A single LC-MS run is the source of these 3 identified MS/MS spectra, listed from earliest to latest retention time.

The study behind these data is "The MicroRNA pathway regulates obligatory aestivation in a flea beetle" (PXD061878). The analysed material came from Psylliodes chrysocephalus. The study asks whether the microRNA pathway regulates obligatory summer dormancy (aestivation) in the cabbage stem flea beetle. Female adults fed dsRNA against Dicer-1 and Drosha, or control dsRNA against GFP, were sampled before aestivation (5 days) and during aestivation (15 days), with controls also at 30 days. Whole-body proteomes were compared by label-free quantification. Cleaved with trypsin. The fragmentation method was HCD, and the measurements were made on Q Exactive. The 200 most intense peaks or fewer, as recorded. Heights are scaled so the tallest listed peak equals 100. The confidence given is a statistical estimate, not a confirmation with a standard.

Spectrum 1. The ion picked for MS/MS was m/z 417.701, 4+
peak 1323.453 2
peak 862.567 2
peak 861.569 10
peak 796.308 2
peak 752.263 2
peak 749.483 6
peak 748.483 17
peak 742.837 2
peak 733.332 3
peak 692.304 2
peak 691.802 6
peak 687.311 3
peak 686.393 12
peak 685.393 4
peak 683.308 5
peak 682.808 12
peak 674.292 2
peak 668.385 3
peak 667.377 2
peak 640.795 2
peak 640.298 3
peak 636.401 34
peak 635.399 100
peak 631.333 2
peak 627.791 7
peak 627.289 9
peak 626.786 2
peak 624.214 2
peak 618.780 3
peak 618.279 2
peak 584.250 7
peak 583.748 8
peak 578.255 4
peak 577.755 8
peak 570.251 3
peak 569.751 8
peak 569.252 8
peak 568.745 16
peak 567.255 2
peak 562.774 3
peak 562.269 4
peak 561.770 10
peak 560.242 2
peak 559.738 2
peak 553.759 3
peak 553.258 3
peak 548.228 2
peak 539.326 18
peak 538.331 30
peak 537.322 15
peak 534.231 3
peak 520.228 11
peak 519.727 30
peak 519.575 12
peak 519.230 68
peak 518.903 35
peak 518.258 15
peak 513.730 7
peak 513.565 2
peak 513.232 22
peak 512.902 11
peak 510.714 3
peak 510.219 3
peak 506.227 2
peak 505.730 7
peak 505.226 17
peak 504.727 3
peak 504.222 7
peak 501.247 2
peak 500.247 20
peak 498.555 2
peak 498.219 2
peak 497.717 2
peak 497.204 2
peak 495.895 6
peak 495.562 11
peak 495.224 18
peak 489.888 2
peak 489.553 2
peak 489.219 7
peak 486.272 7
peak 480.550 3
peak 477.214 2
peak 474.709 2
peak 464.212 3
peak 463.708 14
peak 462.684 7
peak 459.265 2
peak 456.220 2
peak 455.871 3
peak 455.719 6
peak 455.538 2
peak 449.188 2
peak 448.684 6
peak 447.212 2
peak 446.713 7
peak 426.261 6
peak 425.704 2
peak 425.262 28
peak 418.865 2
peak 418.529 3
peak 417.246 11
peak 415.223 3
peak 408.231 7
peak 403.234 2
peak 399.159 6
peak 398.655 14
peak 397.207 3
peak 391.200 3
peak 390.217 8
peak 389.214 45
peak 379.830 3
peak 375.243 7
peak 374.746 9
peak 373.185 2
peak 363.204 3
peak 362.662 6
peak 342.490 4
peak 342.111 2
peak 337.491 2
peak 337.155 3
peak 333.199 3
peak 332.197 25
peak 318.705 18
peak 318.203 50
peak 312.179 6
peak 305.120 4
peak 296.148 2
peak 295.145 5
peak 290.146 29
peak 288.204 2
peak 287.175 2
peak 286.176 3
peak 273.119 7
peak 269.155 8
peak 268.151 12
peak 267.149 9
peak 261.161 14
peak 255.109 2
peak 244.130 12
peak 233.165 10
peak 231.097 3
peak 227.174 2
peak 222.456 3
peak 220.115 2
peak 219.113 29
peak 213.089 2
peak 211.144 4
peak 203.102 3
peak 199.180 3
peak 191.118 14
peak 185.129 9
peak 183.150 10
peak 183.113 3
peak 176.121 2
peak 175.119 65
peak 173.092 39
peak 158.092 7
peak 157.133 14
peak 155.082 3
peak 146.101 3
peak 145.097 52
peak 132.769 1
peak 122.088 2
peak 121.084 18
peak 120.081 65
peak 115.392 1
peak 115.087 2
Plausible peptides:
1. LATEVEDLQLEVDR and a calcium ion in place of two protons (+37.947 Da), position not fixed by the fragments | 90%
Protein: Myosin heavy chain, muscle (PSYICH_LOCUS1747, A0A9P0CBR1)
Peak assignments: y1 +R 175.119 | y2 +D 290.146 | y3 +V 389.214 | y4 +E 518.258 | y8(2+) 513.232 | y9(2+) +E 577.755 | y10(2+) +V 627.289 | b2 +LA 185.129 | b3 +T 286.176 | b4 +E 415.223 | b7 +VED[Cation:Ca] 796.308 | y1-NH3 158.092 | y2-NH3 273.119 | y4-H2O 500.247 | y8-H2O(2+) 504.222 | y9-H2O(2+) 568.745 | y10-H2O(2+) 618.279 | y10-NH3(2+) 618.780 | y11-H2O(2+) 682.808 | y12-H2O(2+) 733.332 | b4-H2O 397.207 | a2 157.133 | y1 isotope 176.121 | y3 isotope 390.217 | y4-H2O isotope 501.247 | y8-H2O(2+) isotope 504.727 | y8(2+) isotope 513.730 | y9-H2O(2+) isotope 569.252 | y9-H2O(2+) 2nd isotope 569.751 | y9-H2O(2+) 3rd isotope 570.251 | y9(2+) isotope 578.255 | y10(2+) isotope 627.791 | y11-H2O(2+) isotope 683.308

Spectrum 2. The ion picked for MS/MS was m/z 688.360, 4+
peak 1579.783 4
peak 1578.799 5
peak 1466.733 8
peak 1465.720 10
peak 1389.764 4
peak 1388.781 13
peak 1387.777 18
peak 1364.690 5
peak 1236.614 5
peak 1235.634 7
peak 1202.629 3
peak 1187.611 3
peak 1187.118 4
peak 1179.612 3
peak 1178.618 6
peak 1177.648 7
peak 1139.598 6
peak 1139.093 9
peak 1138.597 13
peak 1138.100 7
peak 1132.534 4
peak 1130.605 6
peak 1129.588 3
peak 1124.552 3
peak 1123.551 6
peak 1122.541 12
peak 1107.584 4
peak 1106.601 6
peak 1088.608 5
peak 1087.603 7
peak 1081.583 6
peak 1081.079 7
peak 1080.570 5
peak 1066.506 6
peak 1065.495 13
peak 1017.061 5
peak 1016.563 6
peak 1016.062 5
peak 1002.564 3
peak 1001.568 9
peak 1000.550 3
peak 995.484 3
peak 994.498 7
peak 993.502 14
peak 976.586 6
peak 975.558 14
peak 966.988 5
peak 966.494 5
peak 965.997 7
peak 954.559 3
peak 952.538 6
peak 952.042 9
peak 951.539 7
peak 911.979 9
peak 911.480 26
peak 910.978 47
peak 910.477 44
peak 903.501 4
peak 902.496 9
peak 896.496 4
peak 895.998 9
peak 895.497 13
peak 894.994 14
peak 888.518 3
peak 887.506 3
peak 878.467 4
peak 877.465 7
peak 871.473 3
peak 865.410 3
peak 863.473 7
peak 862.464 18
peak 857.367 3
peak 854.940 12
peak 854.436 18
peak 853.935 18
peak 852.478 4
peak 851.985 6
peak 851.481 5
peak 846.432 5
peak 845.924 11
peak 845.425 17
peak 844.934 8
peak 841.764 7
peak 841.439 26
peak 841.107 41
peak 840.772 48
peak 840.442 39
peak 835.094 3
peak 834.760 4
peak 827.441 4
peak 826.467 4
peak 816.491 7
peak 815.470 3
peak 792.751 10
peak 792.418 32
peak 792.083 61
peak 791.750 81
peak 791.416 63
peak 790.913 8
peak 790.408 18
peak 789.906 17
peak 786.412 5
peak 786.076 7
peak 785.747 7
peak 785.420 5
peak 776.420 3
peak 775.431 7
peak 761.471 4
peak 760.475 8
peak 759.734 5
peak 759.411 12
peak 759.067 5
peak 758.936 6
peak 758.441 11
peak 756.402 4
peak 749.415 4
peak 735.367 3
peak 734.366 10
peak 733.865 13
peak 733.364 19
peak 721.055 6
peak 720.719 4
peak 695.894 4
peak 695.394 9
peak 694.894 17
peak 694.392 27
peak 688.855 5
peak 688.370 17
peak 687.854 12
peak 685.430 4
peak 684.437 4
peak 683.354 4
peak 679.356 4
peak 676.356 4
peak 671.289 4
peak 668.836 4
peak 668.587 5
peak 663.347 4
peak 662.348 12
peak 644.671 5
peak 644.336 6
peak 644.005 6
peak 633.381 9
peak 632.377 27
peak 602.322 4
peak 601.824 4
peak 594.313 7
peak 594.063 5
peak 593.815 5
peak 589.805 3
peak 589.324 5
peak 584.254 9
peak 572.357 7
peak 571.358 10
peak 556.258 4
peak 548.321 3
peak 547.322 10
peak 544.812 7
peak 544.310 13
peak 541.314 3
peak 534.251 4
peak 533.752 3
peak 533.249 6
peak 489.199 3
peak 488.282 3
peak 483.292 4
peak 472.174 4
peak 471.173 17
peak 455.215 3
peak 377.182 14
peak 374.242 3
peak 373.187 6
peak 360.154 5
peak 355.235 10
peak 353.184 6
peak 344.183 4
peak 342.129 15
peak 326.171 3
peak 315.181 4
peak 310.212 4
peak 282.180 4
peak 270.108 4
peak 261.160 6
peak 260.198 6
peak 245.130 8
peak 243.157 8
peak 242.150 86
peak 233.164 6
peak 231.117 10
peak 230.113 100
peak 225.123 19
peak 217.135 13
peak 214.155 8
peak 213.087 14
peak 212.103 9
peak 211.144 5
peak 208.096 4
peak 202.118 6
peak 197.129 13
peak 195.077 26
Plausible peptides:
1. TQFPDEELSWKPLAMSQKPFQIK at M+2 | 99%
Protein: Vitellogenin (PSYICH_LOCUS4159, A0A9P0GA57)
Peak assignments: y2 +IK 260.198 | y5 +PFQ 632.377 | y6 +K 760.475 | y7 +Q 888.518 | y8 +S 975.558 | y8(2+) 488.282 | y9 +M 1106.601 | y10 +A 1177.648 | y10(2+) 589.324 | y12 +PL 1387.777 | y12(2+) 694.392 | y13(2+) +K 758.441 | y14(2+) +W 851.481 | y15(2+) +S 894.994 | y16(2+) +L 951.539 | y17(2+) +E 1016.062 | y18(2+) +E 1080.570 | y18(3+) 720.719 | y19(2+) +D 1138.100 | y19(3+) 759.067 | y20(3+) +P 791.416 | y20(4+) 593.815 | y21(3+) +F 840.442 | b2 +TQ 230.113 | b3 +F 377.182 | y19-NH3(2+) 1129.588 | b2-H2O 212.103 | b2-NH3 213.087 | b3-NH3 360.154 | b21-NH3(2+) 1236.614 | a2 202.118 | precursor-H2O(4+) 683.354 | precursor(4+) 687.854 | int. PLA 282.180 | int. PDE 342.129 | int. QFP 373.187 | int. PDEE 471.173 | int. FPDE 489.199 | int. PDEEL 584.254 | int. PDEELS 671.289 | b2 isotope 231.117 | int. PDEE isotope 472.174 | y20(4+) isotope 594.063 | y20(4+) 2nd isotope 594.313 | y5 isotope 633.381 | y12(2+) isotope 694.894 | y12(2+) 2nd isotope 695.394 | y12(2+) 3rd isotope 695.894 | y18(3+) isotope 721.055 | y13(2+) isotope 758.936 | y6 isotope 761.471 | y20(3+) isotope 791.750 | y20(3+) 2nd isotope 792.083 | y20(3+) 3rd isotope 792.418 | y21(3+) isotope 840.772 | y21(3+) 2nd isotope 841.107 | y21(3+) 3rd isotope 841.439 | y14(2+) isotope 851.985 | y15(2+) isotope 895.497 | y15(2+) 2nd isotope 895.998 | y15(2+) 3rd isotope 896.496 | y16(2+) isotope 952.042 | y16(2+) 2nd isotope 952.538 | y17(2+) isotope 1016.563 | y17(2+) 2nd isotope 1017.061 | y18(2+) isotope 1081.079 | y18(2+) 2nd isotope 1081.583 | y19(2+) isotope 1138.597 | y19(2+) 2nd isotope 1139.093 | y19(2+) 3rd isotope 1139.598 | y12 isotope 1388.781

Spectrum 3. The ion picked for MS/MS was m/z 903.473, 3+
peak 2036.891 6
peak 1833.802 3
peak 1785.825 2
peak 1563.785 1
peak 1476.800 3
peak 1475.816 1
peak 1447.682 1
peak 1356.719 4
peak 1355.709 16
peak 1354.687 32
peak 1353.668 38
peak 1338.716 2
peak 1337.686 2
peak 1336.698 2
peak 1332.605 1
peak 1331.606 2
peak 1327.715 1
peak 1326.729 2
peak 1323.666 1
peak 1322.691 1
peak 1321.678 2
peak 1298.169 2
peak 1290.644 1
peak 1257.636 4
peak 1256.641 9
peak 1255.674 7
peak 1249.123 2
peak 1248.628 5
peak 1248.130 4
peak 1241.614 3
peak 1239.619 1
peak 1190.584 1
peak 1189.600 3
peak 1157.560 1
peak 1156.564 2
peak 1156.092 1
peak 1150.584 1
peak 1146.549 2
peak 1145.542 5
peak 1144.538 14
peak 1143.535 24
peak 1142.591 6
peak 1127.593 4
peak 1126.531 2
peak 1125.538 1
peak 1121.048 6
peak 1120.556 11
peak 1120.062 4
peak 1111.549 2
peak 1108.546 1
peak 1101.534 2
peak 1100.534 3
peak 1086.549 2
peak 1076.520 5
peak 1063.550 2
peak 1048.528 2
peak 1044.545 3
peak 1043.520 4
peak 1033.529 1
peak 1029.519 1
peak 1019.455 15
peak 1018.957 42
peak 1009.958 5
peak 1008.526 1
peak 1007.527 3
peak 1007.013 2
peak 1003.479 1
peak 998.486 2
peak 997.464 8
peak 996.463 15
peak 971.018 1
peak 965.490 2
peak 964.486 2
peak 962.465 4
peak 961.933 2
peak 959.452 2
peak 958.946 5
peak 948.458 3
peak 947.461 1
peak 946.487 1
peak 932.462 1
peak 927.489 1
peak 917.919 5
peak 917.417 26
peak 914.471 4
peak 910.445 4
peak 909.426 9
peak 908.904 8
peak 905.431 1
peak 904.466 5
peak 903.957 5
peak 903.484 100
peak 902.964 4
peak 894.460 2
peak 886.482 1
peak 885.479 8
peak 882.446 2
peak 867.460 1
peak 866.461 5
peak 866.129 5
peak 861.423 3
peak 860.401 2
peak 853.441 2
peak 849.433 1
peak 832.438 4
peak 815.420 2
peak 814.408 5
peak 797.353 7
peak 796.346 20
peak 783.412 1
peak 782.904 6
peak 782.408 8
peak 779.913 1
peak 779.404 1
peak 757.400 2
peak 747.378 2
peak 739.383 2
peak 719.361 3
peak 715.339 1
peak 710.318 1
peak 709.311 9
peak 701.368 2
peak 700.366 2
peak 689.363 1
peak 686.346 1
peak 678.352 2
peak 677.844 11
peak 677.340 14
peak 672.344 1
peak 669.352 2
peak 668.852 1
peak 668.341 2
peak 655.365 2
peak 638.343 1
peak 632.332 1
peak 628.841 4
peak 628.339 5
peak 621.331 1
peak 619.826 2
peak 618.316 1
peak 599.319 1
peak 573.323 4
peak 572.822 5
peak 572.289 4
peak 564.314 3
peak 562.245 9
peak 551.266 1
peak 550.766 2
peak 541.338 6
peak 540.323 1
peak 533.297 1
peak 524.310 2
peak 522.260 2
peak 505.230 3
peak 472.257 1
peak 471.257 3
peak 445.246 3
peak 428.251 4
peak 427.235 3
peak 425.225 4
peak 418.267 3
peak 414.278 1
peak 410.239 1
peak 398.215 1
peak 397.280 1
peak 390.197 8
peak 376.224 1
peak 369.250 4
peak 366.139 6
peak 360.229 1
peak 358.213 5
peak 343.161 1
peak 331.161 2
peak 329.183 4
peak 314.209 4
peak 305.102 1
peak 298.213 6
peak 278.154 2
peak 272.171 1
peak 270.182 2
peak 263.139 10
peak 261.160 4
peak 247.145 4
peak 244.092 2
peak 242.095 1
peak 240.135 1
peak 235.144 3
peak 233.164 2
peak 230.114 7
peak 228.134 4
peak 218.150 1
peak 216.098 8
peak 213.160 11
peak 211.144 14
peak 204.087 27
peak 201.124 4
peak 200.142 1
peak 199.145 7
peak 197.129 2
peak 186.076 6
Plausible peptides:
1. IVTNINTQKDQVPIFSLSFGDGADK at M+1 | 99%
Protein: Inter-alpha-trypsin inhibitor heavy chain H4-like (PSYICH_LOCUS14615, A0A9P0D959)
Peak assignments: y4 390.197 | y5 +D 505.230 | y6 +G 562.245 | y7 +F 709.311 | y8 +S 796.346 | y9 +L 909.426 | y10 +S 996.463 | y11 +F 1143.535 | y12 +I 1256.641 | y13 +P 1353.668 | y13(2+) 677.340 | y23(2+) 1248.130 | b2 +IV 213.160 | b3 +T 314.209 | b4 +N 428.251 | b5 +I 541.338 | b10 1127.593 | b10(2+) 564.314 | b11 +Q 1255.674 | b11(2+) 628.339 | y11-H2O 1125.538 | y13-H2O(2+) 668.341 | y15-NH3 1563.785 | y23-NH3(2+) 1239.619 | b4-H2O 410.239 | b5-NH3 524.310 | b6-NH3 638.343 | b11-NH3(2+) 619.826 | b12-H2O 1336.698 | b12-NH3 1337.686 | b21-H2O(2+) 1150.584 | int. DGA 244.092 | int. TNI 329.183 | int. DQV 343.161 | int. PIF 358.213 | int. PIFS 445.246 | int. KDQV 471.257 | int. KDQV isotope 472.257 | b11(2+) isotope 628.841 | y13(2+) isotope 677.844 | y7 isotope 710.318 | y8 isotope 797.353 | y10 isotope 997.464 | y11 isotope 1144.538 | y11 2nd isotope 1145.542 | y11 3rd isotope 1146.549 | y23(2+) isotope 1248.628 | y23(2+) 2nd isotope 1249.123 | y12 isotope 1257.636